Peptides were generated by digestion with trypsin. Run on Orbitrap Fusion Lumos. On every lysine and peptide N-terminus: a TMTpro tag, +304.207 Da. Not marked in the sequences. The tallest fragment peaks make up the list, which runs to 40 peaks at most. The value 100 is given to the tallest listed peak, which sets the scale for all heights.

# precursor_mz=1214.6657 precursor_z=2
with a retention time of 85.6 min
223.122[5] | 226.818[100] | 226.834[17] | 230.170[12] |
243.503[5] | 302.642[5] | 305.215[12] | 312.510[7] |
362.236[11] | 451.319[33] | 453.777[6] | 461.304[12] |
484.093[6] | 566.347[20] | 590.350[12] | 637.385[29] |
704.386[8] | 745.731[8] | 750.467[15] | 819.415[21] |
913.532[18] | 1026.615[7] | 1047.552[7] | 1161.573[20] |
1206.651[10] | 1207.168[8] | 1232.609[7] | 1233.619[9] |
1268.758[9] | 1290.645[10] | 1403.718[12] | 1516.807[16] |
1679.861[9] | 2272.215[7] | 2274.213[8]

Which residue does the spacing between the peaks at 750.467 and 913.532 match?
Difference 163.065, in line with tyrosine (Y) (residue mass 163.063).

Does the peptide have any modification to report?
No, nothing to report.

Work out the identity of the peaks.
451.319 y1, 566.347 y2, 637.385 y3, 750.467 y4, 913.532 y5, 1026.615 y6, 362.236 b1, 461.304 b2, 590.350 b3, 704.386 b4, 819.415 b5, 1161.573 b9, 1232.609 b10, 305.215 intact tag, 1233.619 b10 isotope

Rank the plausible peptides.
GVENDGGLDAGLIYLADK 0.99

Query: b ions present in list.
b1, b2, b3, b4, b5, b9 and b10.